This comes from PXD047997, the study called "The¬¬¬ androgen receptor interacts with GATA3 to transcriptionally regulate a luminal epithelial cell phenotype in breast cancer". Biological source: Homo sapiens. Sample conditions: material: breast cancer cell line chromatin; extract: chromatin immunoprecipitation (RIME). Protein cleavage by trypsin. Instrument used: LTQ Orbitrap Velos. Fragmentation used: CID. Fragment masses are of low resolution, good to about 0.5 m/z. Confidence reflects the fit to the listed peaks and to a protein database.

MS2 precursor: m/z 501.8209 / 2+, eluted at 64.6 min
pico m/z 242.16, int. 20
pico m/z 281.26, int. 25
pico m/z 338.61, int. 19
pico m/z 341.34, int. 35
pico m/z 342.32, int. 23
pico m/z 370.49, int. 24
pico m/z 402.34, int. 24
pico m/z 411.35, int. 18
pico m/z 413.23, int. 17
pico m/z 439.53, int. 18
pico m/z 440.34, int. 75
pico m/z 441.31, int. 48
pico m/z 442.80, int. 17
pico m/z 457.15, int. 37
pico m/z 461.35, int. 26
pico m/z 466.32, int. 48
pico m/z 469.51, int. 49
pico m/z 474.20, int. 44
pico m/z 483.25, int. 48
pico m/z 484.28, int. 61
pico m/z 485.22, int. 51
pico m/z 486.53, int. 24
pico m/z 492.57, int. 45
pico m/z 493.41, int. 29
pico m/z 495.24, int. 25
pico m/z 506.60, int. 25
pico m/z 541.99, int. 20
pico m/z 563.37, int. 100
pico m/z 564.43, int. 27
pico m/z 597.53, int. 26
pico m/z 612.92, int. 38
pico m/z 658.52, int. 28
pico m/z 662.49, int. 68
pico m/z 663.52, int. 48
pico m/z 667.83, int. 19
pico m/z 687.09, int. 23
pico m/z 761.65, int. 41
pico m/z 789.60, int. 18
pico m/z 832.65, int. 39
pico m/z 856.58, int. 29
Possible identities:
1) GLAVVGVFLK (99%)
Modifications: none | Calculated monoisotopic mass: 1001.6274 Da | Precursor mass error: -0.1 ppm | Cleavages seen: 5 of 9 | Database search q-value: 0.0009 | Order not shown by the fragments: G1-L2, G6-L9
Identified fragments:
pico m/z 242.16, int. 20 b3
pico m/z 281.26, int. 25 unknown
pico m/z 338.61, int. 19 unknown
pico m/z 341.34, int. 35 b4
pico m/z 342.32, int. 23 unknown
pico m/z 370.49, int. 24 unknown
pico m/z 402.34, int. 24 unknown
pico m/z 411.35, int. 18 unknown
pico m/z 413.23, int. 17 unknown
pico m/z 439.53, int. 18 unknown
pico m/z 440.34, int. 75 b5
pico m/z 441.31, int. 48 unknown
pico m/z 442.80, int. 17 unknown
pico m/z 457.15, int. 37 unknown
pico m/z 461.35, int. 26 unknown
pico m/z 466.32, int. 48 unknown
pico m/z 469.51, int. 49 unknown
pico m/z 474.20, int. 44 unknown
pico m/z 483.25, int. 48 unknown
pico m/z 484.28, int. 61 unknown
pico m/z 485.22, int. 51 unknown
pico m/z 486.53, int. 24 unknown
pico m/z 492.57, int. 45 unknown
pico m/z 493.41, int. 29 unknown
pico m/z 495.24, int. 25 unknown
pico m/z 506.60, int. 25 unknown
pico m/z 541.99, int. 20 unknown
pico m/z 563.37, int. 100 y5
pico m/z 564.43, int. 27 y5 isotope
pico m/z 597.53, int. 26 unknown
pico m/z 612.92, int. 38 unknown
pico m/z 658.52, int. 28 unknown
pico m/z 662.49, int. 68 y6
pico m/z 663.52, int. 48 unknown
pico m/z 667.83, int. 19 unknown
pico m/z 687.09, int. 23 unknown
pico m/z 761.65, int. 41 y7
pico m/z 789.60, int. 18 unknown
pico m/z 832.65, int. 39 y8
pico m/z 856.58, int. 29 b9